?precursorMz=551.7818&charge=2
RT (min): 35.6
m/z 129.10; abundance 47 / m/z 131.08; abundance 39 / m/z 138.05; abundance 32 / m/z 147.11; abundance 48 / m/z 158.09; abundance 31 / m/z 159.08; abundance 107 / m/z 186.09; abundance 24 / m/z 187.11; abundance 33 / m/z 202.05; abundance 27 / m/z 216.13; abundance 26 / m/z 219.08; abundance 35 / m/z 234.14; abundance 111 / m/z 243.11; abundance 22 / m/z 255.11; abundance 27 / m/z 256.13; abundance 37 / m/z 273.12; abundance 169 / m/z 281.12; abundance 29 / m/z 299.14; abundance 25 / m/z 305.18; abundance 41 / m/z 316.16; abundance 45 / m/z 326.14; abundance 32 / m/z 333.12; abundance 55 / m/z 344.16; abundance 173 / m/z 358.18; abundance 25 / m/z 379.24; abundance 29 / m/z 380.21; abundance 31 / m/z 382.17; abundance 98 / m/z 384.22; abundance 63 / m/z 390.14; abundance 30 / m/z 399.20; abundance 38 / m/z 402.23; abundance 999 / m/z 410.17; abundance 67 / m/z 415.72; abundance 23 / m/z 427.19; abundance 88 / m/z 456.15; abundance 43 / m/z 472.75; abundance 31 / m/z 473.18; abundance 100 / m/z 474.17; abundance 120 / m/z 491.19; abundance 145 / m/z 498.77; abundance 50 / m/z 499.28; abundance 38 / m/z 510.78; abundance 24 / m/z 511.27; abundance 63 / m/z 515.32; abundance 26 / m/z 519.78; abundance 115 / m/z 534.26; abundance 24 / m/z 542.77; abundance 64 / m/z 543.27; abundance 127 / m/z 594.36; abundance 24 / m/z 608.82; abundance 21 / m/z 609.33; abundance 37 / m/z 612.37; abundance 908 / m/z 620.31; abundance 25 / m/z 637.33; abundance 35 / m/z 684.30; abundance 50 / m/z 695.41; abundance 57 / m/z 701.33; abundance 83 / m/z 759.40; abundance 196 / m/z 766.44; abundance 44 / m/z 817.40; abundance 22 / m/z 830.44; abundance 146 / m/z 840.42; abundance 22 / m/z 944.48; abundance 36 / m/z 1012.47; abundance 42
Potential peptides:
#1 TGNAM[+15.9949]PIPASK	0.99
Formula: C46H79N13O16S; Bond coverage: 9 of 10; Protein match: HU family DNA-binding protein (WMQ36_08425, A0ABV1D5I4); Position in protein: 80-90; Species: Enterocloster hominis; Precursor neutral mass: 1101.549 Da; Residues the ladder does not order: T1-G2
Ions assigned: y_1-H2O 129.10, a_2 131.08, y_1 147.11, internal NA-CO 158.09, b_2 159.08, internal NA 186.09, y_2-H2O 216.13, internal AM[+15.9949] 219.08, y_2 234.14, internal GNA 243.11, b_3-H2O 255.11, internal PAS 256.13, b_3 273.12, y_3 305.18, a_4 316.16, b_4-H2O 326.14, internal NAM[+15.9949] 333.12, b_4 344.16, internal M[+15.9949]PI 358.18, internal PIPA 379.24, y_7^2 380.21, y_4-H2O 384.22, internal GNAM[+15.9949] 390.14, y_4 402.23, y_8^2 415.72, b_5-CH4SO 427.19, y_9^2 472.75, b_5-H2O 473.18, b_5-NH3 474.17, b_5 491.19, y_5 515.32, parent-CH4SO^2 519.78, parent-H2O^2 542.77, parent-NH3^2 543.27, y_6-H2O 594.36, y_6 612.37, b_7-CH4SO 637.33, b_7-NH3 684.30, y_7-CH4SO 695.41, b_7 701.33, y_7 759.40, y_8-CH4SO 766.44, y_8 830.44, y_9 944.48

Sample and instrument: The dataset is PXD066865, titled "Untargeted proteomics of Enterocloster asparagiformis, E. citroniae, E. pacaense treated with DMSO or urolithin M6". Sample details: material: cell lysate; treatment: vehicle (DMSO); time: 4 h. Enzyme used for proteolysis: trypsin. Source instrument: Orbitrap Fusion.